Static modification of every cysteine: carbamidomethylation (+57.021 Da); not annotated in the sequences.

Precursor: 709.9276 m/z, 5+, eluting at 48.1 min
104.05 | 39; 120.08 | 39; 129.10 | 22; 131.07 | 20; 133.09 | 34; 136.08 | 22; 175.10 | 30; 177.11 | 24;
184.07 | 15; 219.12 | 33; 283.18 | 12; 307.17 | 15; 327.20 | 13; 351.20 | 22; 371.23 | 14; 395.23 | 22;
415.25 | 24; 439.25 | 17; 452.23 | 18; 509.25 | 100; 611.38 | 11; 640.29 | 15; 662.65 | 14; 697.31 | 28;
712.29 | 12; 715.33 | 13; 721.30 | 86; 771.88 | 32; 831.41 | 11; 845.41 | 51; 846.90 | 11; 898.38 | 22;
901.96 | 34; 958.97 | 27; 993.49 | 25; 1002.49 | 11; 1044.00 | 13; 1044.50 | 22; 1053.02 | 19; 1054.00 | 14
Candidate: DKNNMQHRYIELFLNSTPGGGSGMGGSGMGGYGR
P(correct): 0.90
Other candidates: n/a
Modified residues: none
Molecular formula: C148H229N47O49S3
Calculated mass: 3544.6034 Da
Observed mass: 3544.602 Da
Order not shown by the fragments: D1-E11, P18-M24, G25-S27, G31-R34
Peak annotations:
Imm-M: 104.05
Imm-F: 120.08
Imm-Y: 136.08
y4: 452.23
y5: 509.25
y6: 640.29
y7: 697.31
y17-18(2+): 712.29
b11(2+): 715.33
y17(2+): 721.30
b12(2+): 771.88
b13(2+): 845.41
y10: 898.38
b14(2+): 901.96
b15(2+): 958.97
b16-18(2+): 993.49
b16(2+): 1002.49
b17-18(2+): 1044.00
b17-17(2+): 1044.50
b17(2+): 1053.02

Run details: Organism: Homo sapiens. Sample conditions: strain: HEK293T; medium: DMEM with 10% fetal calf serum and 2 mM glutamine; method: Q Exactive, HCD, label-free. Proteolytic enzyme: trypsin. Fragmentation = HCD.